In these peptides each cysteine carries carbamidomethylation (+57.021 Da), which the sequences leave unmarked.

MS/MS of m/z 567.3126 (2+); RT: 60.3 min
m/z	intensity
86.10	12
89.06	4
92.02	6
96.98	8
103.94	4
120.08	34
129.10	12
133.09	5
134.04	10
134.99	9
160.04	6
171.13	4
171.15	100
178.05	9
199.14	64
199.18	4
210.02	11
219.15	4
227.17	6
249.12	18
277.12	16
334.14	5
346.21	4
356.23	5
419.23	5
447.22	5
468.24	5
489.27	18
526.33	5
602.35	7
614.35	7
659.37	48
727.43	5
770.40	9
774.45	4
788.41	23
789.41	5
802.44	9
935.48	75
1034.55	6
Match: VVFEGLKGGLD (99%)
Precursor mass error: -1.9 ppm; Intensity explained: 78%; Backbone bonds with an ion: 7 of 10; Peptide ends: one end was not made by the enzyme; Order not fixed by the main ion series: K7-L10
Identified fragments:
imm. L/I	86.10
imm. F	120.08
y1	134.04
a2	171.15
b2	199.14
internal FE-CO	249.12
internal FE	277.12
internal FEG	334.14
b3	346.21
internal GLKG	356.23
internal FEGL	447.22
y9++	468.24
y5	489.27
y6	602.35
y7	659.37
y8-H2O	770.40
y8	788.41
y9	935.48
y10	1034.55

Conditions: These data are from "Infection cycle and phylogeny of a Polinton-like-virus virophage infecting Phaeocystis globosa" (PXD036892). The peptides come from proteins digested with trypsin. The fragmentation method was HCD.